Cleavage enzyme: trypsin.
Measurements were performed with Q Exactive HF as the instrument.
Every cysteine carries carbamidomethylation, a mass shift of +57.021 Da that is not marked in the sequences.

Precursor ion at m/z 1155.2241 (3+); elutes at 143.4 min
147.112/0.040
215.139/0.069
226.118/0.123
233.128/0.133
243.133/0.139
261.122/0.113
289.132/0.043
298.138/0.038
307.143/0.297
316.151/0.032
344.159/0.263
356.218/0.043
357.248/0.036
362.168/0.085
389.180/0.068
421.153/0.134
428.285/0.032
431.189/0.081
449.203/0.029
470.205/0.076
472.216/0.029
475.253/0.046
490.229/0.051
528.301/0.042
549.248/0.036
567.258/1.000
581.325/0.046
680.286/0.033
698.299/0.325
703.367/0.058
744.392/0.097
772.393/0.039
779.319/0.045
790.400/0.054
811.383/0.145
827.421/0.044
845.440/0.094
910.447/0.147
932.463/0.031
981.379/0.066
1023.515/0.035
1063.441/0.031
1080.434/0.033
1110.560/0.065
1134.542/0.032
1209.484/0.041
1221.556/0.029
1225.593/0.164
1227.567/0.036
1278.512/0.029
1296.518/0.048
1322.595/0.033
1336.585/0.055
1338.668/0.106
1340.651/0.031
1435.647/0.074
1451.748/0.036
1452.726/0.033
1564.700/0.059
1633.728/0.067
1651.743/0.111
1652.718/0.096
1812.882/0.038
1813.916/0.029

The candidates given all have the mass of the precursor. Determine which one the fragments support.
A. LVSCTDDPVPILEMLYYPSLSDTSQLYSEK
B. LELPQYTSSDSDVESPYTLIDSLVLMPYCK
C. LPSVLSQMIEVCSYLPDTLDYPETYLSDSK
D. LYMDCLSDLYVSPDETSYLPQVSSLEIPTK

Candidate B, LELPQYTSSDSDVESPYTLIDSLVLMPYCK. Matches among the b and y ions: 1 for A, 23 for B, 1 for C and 1 for D.

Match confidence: very strong
Fragment matches: [(147.112, "y(1)"), (215.139, "a(2)"), (226.118, "int PQ"), (233.128, "int PY-28"), (243.133, "b(2)"), (261.122, "int PY"), (289.132, "y(2)-18"), (298.138, "int VES-18"), (307.143, "y(2)"), (316.151, "int VES"), (344.159, "int PYT-18"), (356.218, "b(3)"), (362.168, "int PYT"), (389.180, "int PQY"), (421.153, "int PYC"), (449.203, "int SPYT"), (470.205, "y(3)"), (475.253, "int PYTL"), (490.229, "int PQYT"), (549.248, "y(4)-18"), (567.258, "y(4)"), (581.325, "b(5)"), (698.299, "y(5)"), (703.367, "int PYTLID"), (744.392, "b(6)"), (811.383, "y(6)"), (827.421, "b(7)-18"), (845.440, "b(7)"), (910.447, "y(7)"), (932.463, "b(8)"), (1110.560, "y(9)"), (1134.542, "b(10)"), (1221.556, "b(11)"), (1225.593, "y(10)"), (1336.585, "b(12)"), (1338.668, "y(11)"), (1435.647, "b(13)"), (1451.748, "y(12)"), (1564.700, "b(14)"), (1633.728, "b(15)-18"), (1651.743, "b(15)")]